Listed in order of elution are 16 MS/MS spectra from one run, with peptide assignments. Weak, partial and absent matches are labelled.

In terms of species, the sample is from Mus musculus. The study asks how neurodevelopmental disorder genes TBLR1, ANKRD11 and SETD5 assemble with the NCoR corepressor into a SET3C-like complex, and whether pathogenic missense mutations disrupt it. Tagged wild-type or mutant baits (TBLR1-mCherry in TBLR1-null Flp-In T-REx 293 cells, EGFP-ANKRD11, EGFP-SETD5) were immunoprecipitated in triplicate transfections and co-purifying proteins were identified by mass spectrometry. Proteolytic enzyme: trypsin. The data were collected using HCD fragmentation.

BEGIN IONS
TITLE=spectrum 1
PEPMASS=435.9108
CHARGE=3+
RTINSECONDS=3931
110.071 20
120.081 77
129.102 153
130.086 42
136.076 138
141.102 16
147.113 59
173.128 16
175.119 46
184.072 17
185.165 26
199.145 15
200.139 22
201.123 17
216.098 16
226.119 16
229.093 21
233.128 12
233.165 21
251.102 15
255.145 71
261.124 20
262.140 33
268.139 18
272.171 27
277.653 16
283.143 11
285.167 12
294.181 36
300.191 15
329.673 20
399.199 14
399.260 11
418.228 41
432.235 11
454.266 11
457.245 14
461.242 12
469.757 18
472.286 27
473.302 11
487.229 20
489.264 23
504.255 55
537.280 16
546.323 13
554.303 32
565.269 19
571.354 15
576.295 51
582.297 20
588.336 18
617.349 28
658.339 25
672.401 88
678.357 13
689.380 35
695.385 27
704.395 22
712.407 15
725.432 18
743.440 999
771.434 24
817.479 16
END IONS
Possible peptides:
1) [+57.0215]-KGNFILSAGVDK | low, 45%
2) K[+57.0215]GNFILSAGVDK | very low, 10%
The doubt is over which residue is modified.
Peak annotations, assuming the first: 120.081 [imm. F], 129.102 [y1-H2O], 130.086 [y1-NH3], 147.113 [y1], 226.119 [b2-NH3], 262.140 [y2], 418.228 [y4], 487.229 [b4-NH3], 489.264 [y5], 504.255 [b4], 576.295 [y6], 617.349 [b5], 689.380 [y7], 712.407 [b6-H2O]

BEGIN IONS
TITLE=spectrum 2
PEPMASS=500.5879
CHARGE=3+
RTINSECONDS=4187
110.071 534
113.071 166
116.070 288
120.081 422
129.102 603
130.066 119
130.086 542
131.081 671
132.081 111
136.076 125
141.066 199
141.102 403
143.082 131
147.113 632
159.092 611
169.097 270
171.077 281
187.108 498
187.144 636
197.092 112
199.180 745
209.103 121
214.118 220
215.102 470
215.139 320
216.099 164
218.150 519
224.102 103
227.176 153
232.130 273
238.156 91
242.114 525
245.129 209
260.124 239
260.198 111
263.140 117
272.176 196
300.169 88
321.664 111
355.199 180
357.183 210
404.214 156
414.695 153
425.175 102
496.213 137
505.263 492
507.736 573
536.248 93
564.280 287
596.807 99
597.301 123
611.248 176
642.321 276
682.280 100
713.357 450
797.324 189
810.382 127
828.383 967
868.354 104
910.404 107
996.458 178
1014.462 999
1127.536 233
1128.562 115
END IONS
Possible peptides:
1) [+57.0215]-TTIIWDAHTGEAK | moderate, 70%
Peak annotations: 110.071 [imm. H], 129.102 [y1-H2O], 130.086 [y1-NH3], 131.081 [a1], 147.113 [y1], 159.092 [imm. W], 187.144 [int(TI-CO)], 199.180 [int(II-CO)], 209.103 [int(AH)], 215.139 [int(TI)], 218.150 [y2], 227.176 [int(II)], 232.130 [a2], 242.114 [b2-H2O], 260.124 [b2], 272.176 [int(IW-CO)], 300.169 [int(IW)], 321.664 [y6++], 355.199 [b3-H2O], 357.183 [y7++], 404.214 [y4], 414.695 [y8++], 425.175 [int(DAHT)], 505.263 [y5], 507.736 [y9++], 564.280 [y10++], 642.321 [y6], 713.357 [y7], 810.382 [y8-H2O], 828.383 [y8], 996.458 [y9-H2O], 1014.462 [y9]

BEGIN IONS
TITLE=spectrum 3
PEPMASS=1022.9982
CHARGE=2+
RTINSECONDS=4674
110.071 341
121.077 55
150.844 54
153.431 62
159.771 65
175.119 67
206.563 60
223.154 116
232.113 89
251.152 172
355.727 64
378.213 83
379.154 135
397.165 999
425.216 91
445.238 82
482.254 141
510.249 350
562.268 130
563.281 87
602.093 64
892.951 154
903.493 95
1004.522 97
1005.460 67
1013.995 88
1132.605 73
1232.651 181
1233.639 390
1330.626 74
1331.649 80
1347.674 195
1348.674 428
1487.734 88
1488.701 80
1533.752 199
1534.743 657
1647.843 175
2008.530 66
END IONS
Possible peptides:
1) C[+57.0215]VHIWNTQSGSLVHSYR selected as M+1 | high, 90%
Backbone bonds with an ion: 7 of 16
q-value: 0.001
Peak annotations: 110.071 [imm. H], 175.119 [y1], 223.154 [int(HI-CO)], 232.113 [a2], 251.152 [int(HI)], 379.154 [b3-H2O], 397.165 [b3], 425.216 [y3], 482.254 [a4], 510.249 [b4], 562.268 [y4], 892.951 [y15++], 1013.995 [p-NH3++], 1330.626 [y12-H2O], 1331.649 [y12-NH3], 1348.674 [y12], 1534.743 [y13], 1647.843 [y14]

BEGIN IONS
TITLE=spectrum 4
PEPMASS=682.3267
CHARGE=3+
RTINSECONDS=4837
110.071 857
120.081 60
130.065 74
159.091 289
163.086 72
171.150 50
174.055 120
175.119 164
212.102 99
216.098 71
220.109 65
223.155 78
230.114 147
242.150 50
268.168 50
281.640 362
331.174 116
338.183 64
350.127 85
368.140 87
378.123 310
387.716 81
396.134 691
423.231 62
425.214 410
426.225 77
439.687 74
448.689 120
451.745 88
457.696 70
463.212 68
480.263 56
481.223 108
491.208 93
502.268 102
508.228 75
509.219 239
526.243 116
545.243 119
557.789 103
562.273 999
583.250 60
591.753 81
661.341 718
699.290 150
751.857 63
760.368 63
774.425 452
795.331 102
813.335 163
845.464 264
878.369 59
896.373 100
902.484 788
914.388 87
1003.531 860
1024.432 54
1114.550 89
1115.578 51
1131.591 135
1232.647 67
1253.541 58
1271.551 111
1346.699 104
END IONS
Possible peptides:
1) C[+57.0215]VHIWN[+0.9840]TQSGSLVHSYR | low, 40%
2) C[+57.0215]VHIWNTQ[+0.9840]SGSLVHSYR | very low, 30%
The doubt is over which residue is modified.
Peak annotations, assuming the first: 110.071 [imm. H], 159.091 [imm. W], 175.119 [y1], 212.102 [int(TQ-H2O)], 216.098 [int(QS)], 230.114 [int(TQ)], 281.640 [y4++], 331.174 [y5++], 338.183 [y2], 387.716 [y6++], 425.214 [y3], 545.243 [y4-NH3], 562.273 [y4], 661.341 [y5], 774.425 [y6], 1253.541 [b11-H2O], 1271.551 [b11]

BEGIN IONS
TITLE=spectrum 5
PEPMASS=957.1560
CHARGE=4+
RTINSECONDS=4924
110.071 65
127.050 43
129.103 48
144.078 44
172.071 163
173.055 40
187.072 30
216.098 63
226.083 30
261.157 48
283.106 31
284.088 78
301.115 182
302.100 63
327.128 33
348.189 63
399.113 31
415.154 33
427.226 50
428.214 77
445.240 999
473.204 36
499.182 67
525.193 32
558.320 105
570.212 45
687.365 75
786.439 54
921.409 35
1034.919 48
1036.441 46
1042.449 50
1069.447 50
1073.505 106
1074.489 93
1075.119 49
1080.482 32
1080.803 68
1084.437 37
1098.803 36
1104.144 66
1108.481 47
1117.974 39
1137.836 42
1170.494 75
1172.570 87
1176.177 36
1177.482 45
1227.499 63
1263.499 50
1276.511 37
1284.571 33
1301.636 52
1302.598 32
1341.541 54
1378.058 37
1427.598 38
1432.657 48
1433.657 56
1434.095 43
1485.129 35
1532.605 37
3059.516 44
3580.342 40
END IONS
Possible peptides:
1) NGENTANGEEN[+0.9840]GAHTIANNHTDMMEVDGDVEIPSNK | very low, 30%
2) NGENTAN[+0.9840]GEENGAHTIANNHTDMMEVDGDVEIPSNK | very low, 25%
3) NGEN[+0.9840]TANGEENGAHTIANNHTDMMEVDGDVEIPSNK | very low, 5%
4) N[+0.9840]GENTANGEENGAHTIANNHTDMMEVDGDVEIPSNK | very low, 5%
The doubt is over which residue is modified.
Peak annotations, assuming the first: 110.071 [imm. H], 129.103 [y1-H2O], 144.078 [a2], 172.071 [b2], 173.055 [int(N[+0.9840]G)], 187.072 [int(GE)], 216.098 [int(NT)], 261.157 [y2], 283.106 [b3-H2O], 284.088 [b3-NH3], 301.115 [b3], 302.100 [int(EN[+0.9840]G)], 348.189 [y3], 415.154 [b4], 427.226 [y4-H2O], 428.214 [y4-NH3], 445.240 [y4], 499.182 [b5-NH3], 558.320 [y5], 570.212 [b6-NH3], 687.365 [y6], 786.439 [y7], 1042.449 [y29+++], 1073.505 [y10], 1080.482 [y30+++], 1104.144 [y31+++], 1108.481 [y20++], 1137.836 [y32+++], 1172.570 [y11], 1284.571 [y12-NH3], 1301.636 [y12], 1432.657 [y13], 1433.657 [y13 isotope]

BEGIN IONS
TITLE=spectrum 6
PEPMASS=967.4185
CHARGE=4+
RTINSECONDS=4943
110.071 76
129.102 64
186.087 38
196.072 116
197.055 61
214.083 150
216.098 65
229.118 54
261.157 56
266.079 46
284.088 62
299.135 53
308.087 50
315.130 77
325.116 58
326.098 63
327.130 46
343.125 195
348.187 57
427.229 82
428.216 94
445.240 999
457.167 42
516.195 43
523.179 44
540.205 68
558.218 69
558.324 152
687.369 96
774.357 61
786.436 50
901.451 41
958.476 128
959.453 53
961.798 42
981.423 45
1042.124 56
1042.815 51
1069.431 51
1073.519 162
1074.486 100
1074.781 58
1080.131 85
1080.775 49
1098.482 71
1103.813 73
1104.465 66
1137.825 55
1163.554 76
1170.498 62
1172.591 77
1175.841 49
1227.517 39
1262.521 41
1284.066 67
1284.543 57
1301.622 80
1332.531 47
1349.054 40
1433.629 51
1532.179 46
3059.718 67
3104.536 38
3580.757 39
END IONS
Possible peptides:
1) [+42.0106]-NGENTANGEENGAHTIANNHTDMMEVDGDVEIPSNK | high, 85%
Backbone bonds with an ion: 18 of 35
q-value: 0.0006
Peak annotations: 110.071 [imm. H], 129.102 [y1-H2O], 186.087 [a2], 196.072 [b2-H2O], 197.055 [b2-NH3], 214.083 [b2], 216.098 [int(NT)], 229.118 [int(EV)], 261.157 [y2], 299.135 [int(PSN)], 315.130 [a3], 325.116 [b3-H2O], 326.098 [b3-NH3], 343.125 [b3], 348.187 [y3], 427.229 [y4-H2O], 428.216 [y4-NH3], 445.240 [y4], 457.167 [b4], 540.205 [b5-H2O], 558.218 [b5], 558.324 [y5], 687.369 [y6], 786.436 [y7], 901.451 [y8], 958.476 [y9], 1042.124 [y29+++], 1073.519 [y10], 1080.131 [y30+++], 1103.813 [y31+++], 1172.591 [y11], 1284.066 [y23++], 1301.622 [y12]

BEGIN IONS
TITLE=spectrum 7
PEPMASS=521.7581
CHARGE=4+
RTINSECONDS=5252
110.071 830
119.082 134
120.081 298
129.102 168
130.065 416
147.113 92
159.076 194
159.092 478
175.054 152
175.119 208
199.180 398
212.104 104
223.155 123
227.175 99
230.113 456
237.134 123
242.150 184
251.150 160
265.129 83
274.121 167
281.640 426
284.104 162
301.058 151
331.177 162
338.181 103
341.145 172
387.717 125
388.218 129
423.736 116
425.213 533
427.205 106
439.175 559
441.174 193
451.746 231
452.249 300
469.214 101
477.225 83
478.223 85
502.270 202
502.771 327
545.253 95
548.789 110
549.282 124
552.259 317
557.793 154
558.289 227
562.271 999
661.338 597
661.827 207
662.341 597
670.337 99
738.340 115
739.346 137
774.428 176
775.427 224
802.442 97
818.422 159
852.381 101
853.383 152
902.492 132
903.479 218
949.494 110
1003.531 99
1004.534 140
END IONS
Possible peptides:
1) [+42.0106]-C[+57.0215]VHIWNTQTGALVHSYR | high, 85%
Backbone bonds with an ion: 13 of 16
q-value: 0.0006
Peak annotations: 110.071 [imm. H], 159.076 [int(TG)], 159.092 [imm. W], 175.054 [a1], 175.119 [y1], 212.104 [int(TQ-H2O)], 223.155 [int(HI-CO)], 230.113 [int(TQ)], 237.134 [int(VH)], 242.150 [int(GAL)], 251.150 [int(HI)], 274.121 [a2], 281.640 [y4++], 284.104 [b2-H2O], 331.177 [y5++], 338.181 [y2], 387.717 [y6++], 425.213 [y3], 439.175 [b3], 451.746 [y8++], 477.225 [b7++], 502.270 [y9++], 545.253 [y4-NH3], 549.282 [y14+++], 552.259 [b4], 557.793 [y10-NH3++], 562.271 [y4], 661.338 [y5], 738.340 [b5], 774.428 [y6], 852.381 [b6], 902.492 [y8], 1003.531 [y9]

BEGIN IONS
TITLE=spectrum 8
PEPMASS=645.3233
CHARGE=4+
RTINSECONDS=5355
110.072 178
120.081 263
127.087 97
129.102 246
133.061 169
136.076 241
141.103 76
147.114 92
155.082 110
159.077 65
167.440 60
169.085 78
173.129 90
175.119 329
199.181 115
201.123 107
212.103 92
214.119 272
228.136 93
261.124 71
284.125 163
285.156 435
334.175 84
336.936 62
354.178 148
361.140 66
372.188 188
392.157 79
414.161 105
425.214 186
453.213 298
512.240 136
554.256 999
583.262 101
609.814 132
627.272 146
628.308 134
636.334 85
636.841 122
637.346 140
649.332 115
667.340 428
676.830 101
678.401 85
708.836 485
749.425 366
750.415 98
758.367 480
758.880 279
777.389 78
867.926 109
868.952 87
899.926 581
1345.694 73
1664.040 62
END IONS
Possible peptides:
1) M[+15.9949]LNHAPSVQIH[+57.0215]DVPADLLTYDR | very low, 25%
2) M[+15.9949]LNHAPSVQIHD[+57.0215]VPADLLTYDR | very low, 10%
The doubt is over which residue is modified.
Peak annotations, assuming the first: 110.072 [imm. H], 136.076 [imm. Y], 175.119 [y1], 228.136 [int(LN)], 261.124 [b2], 284.125 [int(PAD)], 334.175 [y5++], 453.213 [y3], 554.256 [y4], 583.262 [b5], 649.332 [y5-H2O], 667.340 [y5], 708.836 [b12++], 758.367 [b13++], 899.926 [b16++]

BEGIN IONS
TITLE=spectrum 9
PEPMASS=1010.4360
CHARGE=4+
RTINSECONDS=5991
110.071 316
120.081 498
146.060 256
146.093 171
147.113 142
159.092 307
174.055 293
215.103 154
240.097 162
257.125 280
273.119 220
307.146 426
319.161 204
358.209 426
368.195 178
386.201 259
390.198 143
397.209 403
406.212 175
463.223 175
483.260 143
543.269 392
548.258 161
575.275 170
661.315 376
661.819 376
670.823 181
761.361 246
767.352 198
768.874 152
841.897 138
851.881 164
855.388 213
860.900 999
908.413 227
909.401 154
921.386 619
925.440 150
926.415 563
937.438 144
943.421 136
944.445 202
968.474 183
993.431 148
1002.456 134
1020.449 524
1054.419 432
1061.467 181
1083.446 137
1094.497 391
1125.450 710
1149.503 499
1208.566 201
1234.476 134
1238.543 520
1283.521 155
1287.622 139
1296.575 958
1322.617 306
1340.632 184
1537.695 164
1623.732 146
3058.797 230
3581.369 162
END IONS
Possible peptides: no peptide assigned

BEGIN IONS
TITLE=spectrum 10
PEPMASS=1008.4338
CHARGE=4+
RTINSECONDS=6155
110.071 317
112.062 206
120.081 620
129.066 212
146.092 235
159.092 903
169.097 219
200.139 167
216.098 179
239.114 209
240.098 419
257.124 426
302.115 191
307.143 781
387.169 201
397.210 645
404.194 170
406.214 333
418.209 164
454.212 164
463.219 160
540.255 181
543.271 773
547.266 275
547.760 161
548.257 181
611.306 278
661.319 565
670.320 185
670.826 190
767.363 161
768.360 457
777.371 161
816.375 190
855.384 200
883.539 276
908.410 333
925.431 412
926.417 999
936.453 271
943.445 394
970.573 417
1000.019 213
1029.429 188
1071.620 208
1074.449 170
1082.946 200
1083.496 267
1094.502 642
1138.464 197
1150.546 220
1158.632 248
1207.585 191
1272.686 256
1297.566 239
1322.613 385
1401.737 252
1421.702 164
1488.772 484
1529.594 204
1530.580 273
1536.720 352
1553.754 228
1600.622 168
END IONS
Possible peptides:
1) QQFPFHSAPALDVDWQSNNTFASC[+57.0215]STDM[+31.9898]C[+57.0215]IHVC[+57.0215]K | very low, 35%
Peak annotations: 110.071 [imm. H], 120.081 [imm. F], 159.092 [imm. W], 169.097 [int(AP)], 216.098 [int(QS)], 239.114 [b2-H2O], 240.098 [b2-NH3], 257.124 [b2], 302.115 [int(DW)], 307.143 [y2], 387.169 [b3-NH3], 397.210 [int(PALD)], 404.194 [b3], 406.214 [y3], 463.219 [b8-H2O++], 540.255 [int(PFHSA)], 543.271 [y4], 547.266 [b10-H2O++], 547.760 [b10-NH3++], 548.257 [b10-NH3++ isotope], 611.306 [int(PALDVD)], 661.319 [b12-H2O++], 670.320 [b12++], 670.826 [b12++ isotope], 767.363 [b6-H2O], 777.371 [b14++], 816.375 [y6], 855.384 [b7-NH3], 925.431 [b8-H2O], 926.417 [b8-NH3], 943.445 [b8], 1083.496 [b19-NH3++], 1094.502 [b10-NH3], 1207.585 [b11-NH3], 1322.613 [b12-NH3], 1421.702 [b13-NH3], 1529.594 [y12], 1536.720 [b14-NH3], 1553.754 [b14], 1600.622 [y13]

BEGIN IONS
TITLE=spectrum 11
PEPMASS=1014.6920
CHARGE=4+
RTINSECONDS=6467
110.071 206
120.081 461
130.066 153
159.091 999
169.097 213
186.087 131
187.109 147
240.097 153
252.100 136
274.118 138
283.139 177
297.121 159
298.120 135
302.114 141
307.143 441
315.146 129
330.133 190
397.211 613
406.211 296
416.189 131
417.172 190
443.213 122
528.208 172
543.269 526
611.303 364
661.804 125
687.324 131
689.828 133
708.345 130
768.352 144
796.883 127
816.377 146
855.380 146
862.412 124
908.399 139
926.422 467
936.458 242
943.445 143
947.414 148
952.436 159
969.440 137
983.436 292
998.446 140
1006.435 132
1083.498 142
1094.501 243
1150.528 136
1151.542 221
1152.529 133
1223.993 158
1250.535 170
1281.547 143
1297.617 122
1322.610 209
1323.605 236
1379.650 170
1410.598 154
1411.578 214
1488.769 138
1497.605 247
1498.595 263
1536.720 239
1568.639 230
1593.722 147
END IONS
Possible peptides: unassigned

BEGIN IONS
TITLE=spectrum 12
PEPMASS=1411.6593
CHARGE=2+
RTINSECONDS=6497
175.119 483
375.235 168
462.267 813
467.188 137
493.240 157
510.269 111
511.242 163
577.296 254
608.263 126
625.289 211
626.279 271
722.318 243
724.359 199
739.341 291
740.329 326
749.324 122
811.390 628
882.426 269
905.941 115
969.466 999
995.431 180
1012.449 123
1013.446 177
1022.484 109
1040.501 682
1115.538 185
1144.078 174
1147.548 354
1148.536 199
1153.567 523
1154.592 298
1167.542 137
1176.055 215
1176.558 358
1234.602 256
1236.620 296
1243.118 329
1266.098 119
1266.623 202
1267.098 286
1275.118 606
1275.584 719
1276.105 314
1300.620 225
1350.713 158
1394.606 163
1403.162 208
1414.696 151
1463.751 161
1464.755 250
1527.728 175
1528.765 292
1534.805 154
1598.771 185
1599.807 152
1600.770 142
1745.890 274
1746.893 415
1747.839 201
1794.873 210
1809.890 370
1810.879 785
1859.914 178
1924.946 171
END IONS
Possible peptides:
1) WSPTGPGTNNPN[+0.9840]ANLM[+15.9949]LASASFDSTVR | high, 90%
Backbone bonds with an ion: 17 of 26
Peak annotations: 175.119 [y1], 375.235 [y3], 462.267 [y4], 577.296 [y5], 724.359 [y6], 811.390 [y7], 882.426 [y8], 905.941 [y17++], 969.466 [y9], 995.431 [b10-NH3], 1012.449 [b10], 1022.484 [y10-H2O], 1040.501 [y10], 1115.538 [y22-CH4SO++], 1147.548 [y22++], 1153.567 [y11], 1167.542 [y23-NH3++], 1176.055 [y23++], 1176.558 [y23++ isotope], 1236.620 [y12-CH4SO], 1266.098 [y25-H2O++], 1275.118 [y25++], 1300.620 [y12], 1403.162 [p-NH3++], 1463.751 [y14-CH4SO], 1464.755 [y14-CH4SO isotope], 1527.728 [y14], 1598.771 [y15], 1810.879 [y17]

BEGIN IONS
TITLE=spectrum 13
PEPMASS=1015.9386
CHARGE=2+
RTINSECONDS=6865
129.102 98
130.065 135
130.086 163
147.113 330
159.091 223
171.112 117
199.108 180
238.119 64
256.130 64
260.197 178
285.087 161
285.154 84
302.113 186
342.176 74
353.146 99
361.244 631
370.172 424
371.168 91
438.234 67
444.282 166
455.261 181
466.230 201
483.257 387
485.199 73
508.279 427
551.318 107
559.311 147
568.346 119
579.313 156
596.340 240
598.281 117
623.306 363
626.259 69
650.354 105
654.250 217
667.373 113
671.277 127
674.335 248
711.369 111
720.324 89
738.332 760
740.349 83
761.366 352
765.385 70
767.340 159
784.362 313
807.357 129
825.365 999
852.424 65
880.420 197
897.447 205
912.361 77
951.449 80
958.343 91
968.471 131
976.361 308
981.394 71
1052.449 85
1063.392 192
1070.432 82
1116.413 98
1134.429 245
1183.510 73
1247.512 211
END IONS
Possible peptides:
1) WDPTGNLLASC[+47.9847]SDDM[+15.9949]TLK | high, 90%
Backbone bonds with an ion: 13 of 17
Peak annotations: 129.102 [y1-H2O], 130.086 [y1-NH3], 147.113 [y1], 159.091 [imm. W], 171.112 [int(PT-CO)], 199.108 [int(PT)], 238.119 [int(PTG-H2O)], 256.130 [int(PTG)], 260.197 [y2], 285.154 [int(GNL)], 302.113 [b2], 361.244 [y3], 370.172 [int(PTGN)], 371.168 [a3], 444.282 [y4-CH4SO], 483.257 [int(PTGNL)], 508.279 [y4], 559.311 [y5-CH4SO], 596.340 [int(PTGNLL)], 623.306 [y5], 654.250 [b6-NH3], 671.277 [b6], 674.335 [y6-CH4SO], 720.324 [y6-H2O], 738.332 [y6], 761.366 [y7-CH4SO], 767.340 [b7-NH3], 784.362 [b7], 807.357 [y7-H2O], 825.365 [y7], 880.420 [b8-NH3], 897.447 [b8], 912.361 [y8-CH4SO], 951.449 [b9-NH3], 958.343 [y8-H2O], 976.361 [y8], 1063.392 [y9], 1070.432 [y10-CH4SO], 1116.413 [y10-H2O], 1134.429 [y10], 1183.510 [y11-CH4SO], 1247.512 [y11]

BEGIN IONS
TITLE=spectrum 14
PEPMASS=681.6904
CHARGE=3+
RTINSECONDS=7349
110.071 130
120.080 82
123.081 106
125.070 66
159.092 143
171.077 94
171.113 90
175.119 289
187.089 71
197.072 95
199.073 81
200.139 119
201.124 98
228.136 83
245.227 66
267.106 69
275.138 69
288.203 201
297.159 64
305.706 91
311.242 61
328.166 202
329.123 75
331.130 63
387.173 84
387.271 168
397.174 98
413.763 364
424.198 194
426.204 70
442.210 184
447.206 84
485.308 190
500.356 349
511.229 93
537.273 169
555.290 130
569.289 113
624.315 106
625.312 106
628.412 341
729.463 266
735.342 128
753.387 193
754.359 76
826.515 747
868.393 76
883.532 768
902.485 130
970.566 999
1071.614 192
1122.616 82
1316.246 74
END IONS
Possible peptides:
1) [+27.9949]-IWNLSENSTSGPTQLVLR | high, 85%
Backbone bonds with an ion: 13 of 17
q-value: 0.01
Peak annotations: 159.092 [imm. W], 175.119 [y1], 200.139 [int(NL-CO)], 201.124 [int(LS)], 228.136 [int(NL)], 288.203 [y2], 328.166 [b2], 387.271 [y3], 413.763 [y7++], 424.198 [b3-H2O], 442.210 [b3], 500.356 [y4], 555.290 [b4], 624.315 [b5-H2O], 628.412 [y5], 729.463 [y6], 826.515 [y7], 868.393 [b7-NH3], 883.532 [y8], 970.566 [y9], 1071.614 [y10]

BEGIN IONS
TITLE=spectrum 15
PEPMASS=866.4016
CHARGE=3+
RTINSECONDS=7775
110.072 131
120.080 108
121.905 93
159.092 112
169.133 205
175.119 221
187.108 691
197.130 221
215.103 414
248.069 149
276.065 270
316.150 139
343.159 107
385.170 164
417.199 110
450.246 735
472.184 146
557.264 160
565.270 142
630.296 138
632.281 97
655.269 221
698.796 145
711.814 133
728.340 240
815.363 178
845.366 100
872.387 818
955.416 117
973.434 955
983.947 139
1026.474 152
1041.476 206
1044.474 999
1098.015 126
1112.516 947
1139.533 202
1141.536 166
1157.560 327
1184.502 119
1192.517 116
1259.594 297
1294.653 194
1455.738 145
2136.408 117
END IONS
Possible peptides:
1) DVTSLDWNSEGTLLATGSYDGFAR with a sodium ion in place of a proton (+21.982 Da); the site is not settled | high, 90%
Peak annotations: 120.080 [imm. F], 159.092 [imm. W], 175.119 [y1], 187.108 [a2], 215.103 [b2], 316.150 [b3], 385.170 [b4-H2O], 417.199 [int(TSLD)], 450.246 [y4], 565.270 [y5], 728.340 [y6], 815.363 [y7], 872.387 [y8], 955.416 [y9-H2O], 973.434 [y9], 983.947 [y18++], 1026.474 [y10-H2O], 1041.476 [y19++], 1044.474 [y10], 1098.015 [y20++], 1139.533 [y11-H2O], 1141.536 [y21++], 1157.560 [y11]

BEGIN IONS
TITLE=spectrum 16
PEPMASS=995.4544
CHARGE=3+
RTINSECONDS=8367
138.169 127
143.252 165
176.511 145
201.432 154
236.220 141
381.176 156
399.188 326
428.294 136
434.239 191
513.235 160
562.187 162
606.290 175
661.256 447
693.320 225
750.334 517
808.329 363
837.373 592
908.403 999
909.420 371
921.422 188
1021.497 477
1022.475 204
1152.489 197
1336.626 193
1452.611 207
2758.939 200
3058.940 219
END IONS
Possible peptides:
1) GHESEVFIC[+57.0215]AWNPVSDLLASGSGDSTAR with a sodium ion in place of a proton (+21.982 Da) (unlocalised) | high, 90%
Peak annotations: 399.188 [int(PVSD)], 434.239 [y4], 562.187 [b5], 606.290 [y6], 661.256 [b6], 693.320 [y7], 750.334 [y8], 808.329 [b7], 837.373 [y9], 908.403 [y10], 921.422 [b8], 1021.497 [y11], 1152.489 [b10], 1336.626 [y14], 1452.611 [b12]